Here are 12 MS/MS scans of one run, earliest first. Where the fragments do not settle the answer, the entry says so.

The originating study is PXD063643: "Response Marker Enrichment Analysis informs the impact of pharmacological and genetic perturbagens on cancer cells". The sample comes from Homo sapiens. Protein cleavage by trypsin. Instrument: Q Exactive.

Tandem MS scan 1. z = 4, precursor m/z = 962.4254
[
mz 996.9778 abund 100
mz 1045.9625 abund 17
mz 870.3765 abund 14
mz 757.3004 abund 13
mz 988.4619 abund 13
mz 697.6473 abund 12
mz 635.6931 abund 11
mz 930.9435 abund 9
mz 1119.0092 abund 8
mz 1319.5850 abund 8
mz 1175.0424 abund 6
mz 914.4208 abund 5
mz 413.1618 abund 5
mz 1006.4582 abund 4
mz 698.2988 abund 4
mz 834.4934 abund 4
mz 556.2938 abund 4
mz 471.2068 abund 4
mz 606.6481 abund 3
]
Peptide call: no confident match

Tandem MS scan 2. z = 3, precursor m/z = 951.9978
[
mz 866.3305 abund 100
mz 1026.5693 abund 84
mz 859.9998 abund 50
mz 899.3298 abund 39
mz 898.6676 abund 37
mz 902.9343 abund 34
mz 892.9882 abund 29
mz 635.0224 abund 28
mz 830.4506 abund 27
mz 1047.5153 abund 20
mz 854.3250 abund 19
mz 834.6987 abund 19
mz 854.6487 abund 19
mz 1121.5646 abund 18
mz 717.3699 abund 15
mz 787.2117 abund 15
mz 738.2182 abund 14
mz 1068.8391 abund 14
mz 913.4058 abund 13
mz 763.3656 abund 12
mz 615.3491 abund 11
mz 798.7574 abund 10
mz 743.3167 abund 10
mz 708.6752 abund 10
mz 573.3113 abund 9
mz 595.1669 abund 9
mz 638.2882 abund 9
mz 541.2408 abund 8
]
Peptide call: no peptide assigned

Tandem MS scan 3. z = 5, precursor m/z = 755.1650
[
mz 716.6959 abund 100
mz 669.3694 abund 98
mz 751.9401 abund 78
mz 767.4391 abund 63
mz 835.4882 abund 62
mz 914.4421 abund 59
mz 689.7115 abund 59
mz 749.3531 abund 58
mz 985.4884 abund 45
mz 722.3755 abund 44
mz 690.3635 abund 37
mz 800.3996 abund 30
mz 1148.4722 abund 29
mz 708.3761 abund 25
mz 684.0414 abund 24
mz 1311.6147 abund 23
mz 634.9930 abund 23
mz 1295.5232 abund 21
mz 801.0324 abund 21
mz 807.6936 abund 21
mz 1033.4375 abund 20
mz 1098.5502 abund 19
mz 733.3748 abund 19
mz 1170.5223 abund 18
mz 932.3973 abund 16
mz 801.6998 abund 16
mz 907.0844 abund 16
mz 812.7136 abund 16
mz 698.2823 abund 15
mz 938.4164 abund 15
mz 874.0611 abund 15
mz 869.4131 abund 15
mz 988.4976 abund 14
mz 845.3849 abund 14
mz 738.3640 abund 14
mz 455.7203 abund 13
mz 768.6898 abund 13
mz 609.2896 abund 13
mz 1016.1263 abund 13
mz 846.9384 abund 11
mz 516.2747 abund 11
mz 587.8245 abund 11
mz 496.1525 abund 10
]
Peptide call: no confident match

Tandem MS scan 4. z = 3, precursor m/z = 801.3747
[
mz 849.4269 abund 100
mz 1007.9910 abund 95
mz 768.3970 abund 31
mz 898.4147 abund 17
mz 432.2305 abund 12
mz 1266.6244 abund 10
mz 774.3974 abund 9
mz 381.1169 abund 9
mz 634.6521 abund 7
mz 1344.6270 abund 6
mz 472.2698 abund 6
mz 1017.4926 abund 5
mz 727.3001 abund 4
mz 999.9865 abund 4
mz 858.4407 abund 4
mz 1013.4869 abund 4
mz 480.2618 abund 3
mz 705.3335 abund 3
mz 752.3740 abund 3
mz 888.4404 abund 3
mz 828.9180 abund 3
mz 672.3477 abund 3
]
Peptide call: no confident match

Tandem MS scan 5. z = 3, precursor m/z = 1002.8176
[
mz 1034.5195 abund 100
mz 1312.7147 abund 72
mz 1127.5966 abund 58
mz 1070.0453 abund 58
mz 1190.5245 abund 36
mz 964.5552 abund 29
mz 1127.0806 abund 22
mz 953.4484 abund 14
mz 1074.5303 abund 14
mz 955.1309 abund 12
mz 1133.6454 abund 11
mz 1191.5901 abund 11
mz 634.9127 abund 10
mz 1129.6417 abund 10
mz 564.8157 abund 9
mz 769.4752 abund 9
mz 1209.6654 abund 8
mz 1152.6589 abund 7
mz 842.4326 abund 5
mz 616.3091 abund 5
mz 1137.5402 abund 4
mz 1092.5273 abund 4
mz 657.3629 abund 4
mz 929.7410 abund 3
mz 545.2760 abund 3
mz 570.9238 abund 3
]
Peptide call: no reliable match

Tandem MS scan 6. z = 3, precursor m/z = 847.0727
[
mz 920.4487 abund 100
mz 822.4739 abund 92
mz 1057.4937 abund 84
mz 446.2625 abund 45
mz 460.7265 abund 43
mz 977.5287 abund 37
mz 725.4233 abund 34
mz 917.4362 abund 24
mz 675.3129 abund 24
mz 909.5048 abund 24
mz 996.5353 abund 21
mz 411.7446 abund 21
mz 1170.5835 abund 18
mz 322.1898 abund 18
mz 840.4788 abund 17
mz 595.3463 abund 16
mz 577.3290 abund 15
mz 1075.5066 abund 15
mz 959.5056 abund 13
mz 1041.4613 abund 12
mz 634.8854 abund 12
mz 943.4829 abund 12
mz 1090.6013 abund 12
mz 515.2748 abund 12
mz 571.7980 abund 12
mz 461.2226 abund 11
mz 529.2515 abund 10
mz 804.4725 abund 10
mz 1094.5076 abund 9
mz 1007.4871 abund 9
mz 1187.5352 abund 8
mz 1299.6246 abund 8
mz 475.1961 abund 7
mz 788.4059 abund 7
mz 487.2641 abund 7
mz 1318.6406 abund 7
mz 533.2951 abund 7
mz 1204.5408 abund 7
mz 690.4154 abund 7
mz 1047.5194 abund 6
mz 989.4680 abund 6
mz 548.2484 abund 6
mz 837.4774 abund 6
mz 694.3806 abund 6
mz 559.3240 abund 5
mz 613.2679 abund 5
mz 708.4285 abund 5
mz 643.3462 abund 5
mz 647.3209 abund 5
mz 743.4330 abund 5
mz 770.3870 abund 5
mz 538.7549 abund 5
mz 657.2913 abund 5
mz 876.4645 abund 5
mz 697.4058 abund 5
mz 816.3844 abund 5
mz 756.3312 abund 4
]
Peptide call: T[Phospho]PSPLVLEGTIEQSSPPLS[Phospho]PTTK
Confidence: medium, 80%
Also possible: TPS[Phospho]PLVLEGTIEQSSPPLS[Phospho]PTTK - very low, 15%
Fragment assignments, taking the likeliest candidate:
y4 446.2625
y5 613.2679
y8 920.4487
y8^2 460.7265
y9 1007.4871
y10 1094.5076
b6 675.3129
b7 788.4059
b8 917.4362
b10 1075.5066
y5-H3PO4 515.2748
y7-H3PO4 725.4233
y8-H3PO4 822.4739
y8-H3PO4^2 411.7446
y9-H3PO4 909.5048
y9-H2O 989.4680
y10-H3PO4 996.5353
y10-H2O^2 538.7549
y11-H2O 1204.5408
b6-H3PO4 577.3290
b6-H2O 657.2913
b7-H3PO4 690.4154
b7-H2O 770.3870
b10-H3PO4 977.5287
b10-H2O 1057.4937
b11-H3PO4 1090.6013
b11-H2O 1170.5835
b12-H2O 1299.6246
a6 647.3209
a10 1047.5194
int PPLS[Phospho] 475.1961

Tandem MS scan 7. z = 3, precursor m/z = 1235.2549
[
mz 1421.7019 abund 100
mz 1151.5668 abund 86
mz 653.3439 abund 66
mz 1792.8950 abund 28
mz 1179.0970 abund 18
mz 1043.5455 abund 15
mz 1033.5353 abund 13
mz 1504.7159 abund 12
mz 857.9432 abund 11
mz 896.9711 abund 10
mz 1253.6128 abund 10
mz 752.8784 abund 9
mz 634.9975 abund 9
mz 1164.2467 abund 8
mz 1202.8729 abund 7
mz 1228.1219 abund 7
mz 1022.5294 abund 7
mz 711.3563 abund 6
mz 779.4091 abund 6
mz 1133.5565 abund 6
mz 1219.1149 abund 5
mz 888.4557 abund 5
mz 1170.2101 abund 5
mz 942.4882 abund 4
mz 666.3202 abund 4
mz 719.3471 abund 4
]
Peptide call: unassigned

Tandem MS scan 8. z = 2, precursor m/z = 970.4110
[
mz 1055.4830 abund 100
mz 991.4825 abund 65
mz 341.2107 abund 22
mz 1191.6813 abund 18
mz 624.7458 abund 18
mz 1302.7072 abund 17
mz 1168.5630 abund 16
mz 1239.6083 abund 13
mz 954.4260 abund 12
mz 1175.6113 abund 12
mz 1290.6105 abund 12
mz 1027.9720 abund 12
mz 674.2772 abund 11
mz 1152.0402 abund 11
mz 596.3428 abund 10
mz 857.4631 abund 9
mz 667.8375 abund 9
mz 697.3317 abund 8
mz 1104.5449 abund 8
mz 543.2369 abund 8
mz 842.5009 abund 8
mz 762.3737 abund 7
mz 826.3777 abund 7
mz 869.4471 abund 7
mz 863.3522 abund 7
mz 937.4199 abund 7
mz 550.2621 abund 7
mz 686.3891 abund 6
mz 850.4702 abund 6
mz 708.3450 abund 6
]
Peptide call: MLSS[Phospho]SDAITQEFM[Oxidation]DLR
Confidence: very low, 35%
Also possible: MLS[Phospho]SSDAITQEFM[Oxidation]DLR - very low, 30%; MLSSS[Phospho]DAITQEFM[Oxidation]DLR - very low, 25%
Fragment assignments, taking the likeliest candidate:
y4 550.2621
y5 697.3317
y6 826.3777
y7 954.4260
y8 1055.4830
y9 1168.5630
y10 1239.6083
y6-CH4SO 762.3737
y7-NH3 937.4199
y8-CH4SO 991.4825
b7-H3PO4 674.2772

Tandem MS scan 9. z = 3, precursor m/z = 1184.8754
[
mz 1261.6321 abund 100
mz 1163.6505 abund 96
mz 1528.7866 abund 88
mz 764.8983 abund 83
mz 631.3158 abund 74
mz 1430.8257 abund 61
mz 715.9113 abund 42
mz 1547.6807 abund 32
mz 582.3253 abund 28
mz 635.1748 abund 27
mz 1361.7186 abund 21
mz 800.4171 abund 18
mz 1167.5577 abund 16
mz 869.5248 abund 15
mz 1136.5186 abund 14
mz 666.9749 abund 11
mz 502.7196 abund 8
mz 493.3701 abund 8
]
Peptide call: none found

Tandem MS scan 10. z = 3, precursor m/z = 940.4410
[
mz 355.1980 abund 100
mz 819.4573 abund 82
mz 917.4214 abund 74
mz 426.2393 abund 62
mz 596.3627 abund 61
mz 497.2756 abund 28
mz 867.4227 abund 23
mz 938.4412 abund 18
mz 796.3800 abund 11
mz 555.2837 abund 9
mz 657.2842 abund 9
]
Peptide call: [Acetyl]-AAAVAAPLAAGGEEAAATTS[Phospho]VPGS[Phospho]PGLPGR
Confidence: very low, 20%
Also possible: [Acetyl]-AAAVAAPLAAGGEEAAATT[Phospho]SVPGS[Phospho]PGLPGR - very low, 20%; [Acetyl]-AAAVAAPLAAGGEEAAAT[Phospho]TSVPGS[Phospho]PGLPGR - very low, 20%
Fragment assignments, taking the likeliest candidate:
y6 596.3627
y9 917.4214
b4 355.1980
b5 426.2393
b6 497.2756
y9-H3PO4 819.4573

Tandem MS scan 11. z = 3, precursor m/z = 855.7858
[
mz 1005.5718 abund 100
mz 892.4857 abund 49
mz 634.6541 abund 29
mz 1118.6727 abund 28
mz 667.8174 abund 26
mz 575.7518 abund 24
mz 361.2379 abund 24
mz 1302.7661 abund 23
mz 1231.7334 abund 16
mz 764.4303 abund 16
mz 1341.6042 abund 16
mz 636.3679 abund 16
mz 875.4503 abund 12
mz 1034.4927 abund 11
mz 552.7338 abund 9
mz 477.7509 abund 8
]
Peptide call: AALSS[Phospho]QQQQQLALLLQQFQTLK
Confidence: low, 45%
Also possible: AALS[Phospho]SQQQQQLALLLQQFQTLK - low, 45%
Fragment assignments, taking the likeliest candidate:
y3 361.2379
y5 636.3679
y6 764.4303
y7 892.4857
y8 1005.5718
y9 1118.6727
y10 1231.7334
y11 1302.7661
y7-NH3 875.4503

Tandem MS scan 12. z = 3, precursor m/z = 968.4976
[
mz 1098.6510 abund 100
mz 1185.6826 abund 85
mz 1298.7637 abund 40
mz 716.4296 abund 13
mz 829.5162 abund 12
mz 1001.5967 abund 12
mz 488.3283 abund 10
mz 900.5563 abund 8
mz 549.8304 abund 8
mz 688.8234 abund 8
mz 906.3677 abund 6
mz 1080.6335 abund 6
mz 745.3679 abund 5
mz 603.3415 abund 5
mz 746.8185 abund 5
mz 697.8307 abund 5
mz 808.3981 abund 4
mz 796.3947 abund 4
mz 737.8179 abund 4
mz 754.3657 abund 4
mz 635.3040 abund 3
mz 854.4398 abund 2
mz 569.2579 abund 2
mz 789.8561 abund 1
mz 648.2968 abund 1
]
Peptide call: VEEAS[Phospho]PGRPSSVDTLLSPTALIDSILR
Confidence: fairly high, 90%
Also possible: n/a
Modifications: phosphorylation on S5
Chemical formula: C122H208N33O46P
Backbone bonds with an ion: 10 of 26
Order taken from the database: V1-R8, P9-T14, D23-R27
Fragment assignments:
y5 603.3415
y6 716.4296
y7 829.5162
y8 900.5563
y9 1001.5967
y10 1098.6510
y10^2 549.8304
y11 1185.6826
y12 1298.7637
b8 906.3677
b14^2 746.8185
y10-H2O 1080.6335
b8-H3PO4 808.3981
b14-H3PO4^2 697.8307
b14-H2O^2 737.8179
b15-H3PO4^2 754.3657
b17-H3PO4^2 854.4398